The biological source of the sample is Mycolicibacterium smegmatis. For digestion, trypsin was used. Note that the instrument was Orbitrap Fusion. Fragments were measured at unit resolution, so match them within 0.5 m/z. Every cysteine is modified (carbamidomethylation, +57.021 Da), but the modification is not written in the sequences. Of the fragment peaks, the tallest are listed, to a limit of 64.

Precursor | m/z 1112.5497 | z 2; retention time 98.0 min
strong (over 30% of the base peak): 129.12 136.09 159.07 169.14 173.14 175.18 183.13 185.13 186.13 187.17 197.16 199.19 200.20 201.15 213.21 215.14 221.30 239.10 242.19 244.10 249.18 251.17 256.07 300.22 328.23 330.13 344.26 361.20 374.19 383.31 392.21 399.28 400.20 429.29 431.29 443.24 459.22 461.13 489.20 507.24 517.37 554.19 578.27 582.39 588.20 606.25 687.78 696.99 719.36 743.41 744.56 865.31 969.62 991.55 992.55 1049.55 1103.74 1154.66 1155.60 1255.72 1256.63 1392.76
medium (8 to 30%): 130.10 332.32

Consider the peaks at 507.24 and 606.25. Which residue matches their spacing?
Spacing 99.01 -> valine (V), residue mass 99.07.

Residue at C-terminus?
It is arginine (R).

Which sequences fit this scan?
EFDDVILHTYFTPETLQR
How sure: 0.99

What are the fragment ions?
* 136.09 = immonium Y
* 175.18 = y1
* 249.18 = a2
* 374.19 = b3-18
* 392.21 = b3
* 489.20 = b4-18
* 507.24 = b4
* 517.37 = y4
* 606.25 = b5
* 696.99 = y11^2
* 719.36 = b6
* 743.41 = y6
* 744.56 = y6 M+1
* 969.62 = b8
* 991.55 = y8
* 992.55 = y8 M+1
* 1103.74 = p-18^2
* 1154.66 = y9
* 1155.60 = y9 M+1
* 1255.72 = y10
* 1256.63 = y10 M+1
* 1392.76 = y11

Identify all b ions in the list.
b3, b4, b5, b6 and b8.